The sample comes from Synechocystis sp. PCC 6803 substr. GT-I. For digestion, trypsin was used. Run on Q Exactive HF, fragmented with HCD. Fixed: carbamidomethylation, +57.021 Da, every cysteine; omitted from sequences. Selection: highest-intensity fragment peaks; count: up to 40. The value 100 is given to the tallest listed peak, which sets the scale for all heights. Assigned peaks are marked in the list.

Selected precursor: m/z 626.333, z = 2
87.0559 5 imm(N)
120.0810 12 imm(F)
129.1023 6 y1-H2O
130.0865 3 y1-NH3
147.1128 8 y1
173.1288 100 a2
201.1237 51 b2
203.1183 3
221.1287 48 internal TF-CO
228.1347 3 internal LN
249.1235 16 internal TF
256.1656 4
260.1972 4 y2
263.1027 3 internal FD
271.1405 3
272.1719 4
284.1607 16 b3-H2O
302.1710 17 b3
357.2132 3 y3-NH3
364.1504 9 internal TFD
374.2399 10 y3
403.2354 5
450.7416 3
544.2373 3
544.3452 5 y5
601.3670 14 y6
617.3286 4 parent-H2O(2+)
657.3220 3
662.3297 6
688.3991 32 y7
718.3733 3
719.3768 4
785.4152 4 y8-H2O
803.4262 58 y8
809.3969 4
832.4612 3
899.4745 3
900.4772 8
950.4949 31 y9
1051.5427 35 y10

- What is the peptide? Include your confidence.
  SLTFDSGGLNIK
Chance of being right: 99%

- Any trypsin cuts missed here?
  Zero.

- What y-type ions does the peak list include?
  y1, y2, y3, y5, y6, y7, y8, y9 and y10.

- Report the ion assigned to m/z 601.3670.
  Peak m/z 601.3670 -> y6: the last 6 residues (GGLNIK), charge 1+.

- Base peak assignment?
  What appears at m/z 173.1288 is a2, namely the first 2 residues (SL), charge 1+, minus CO.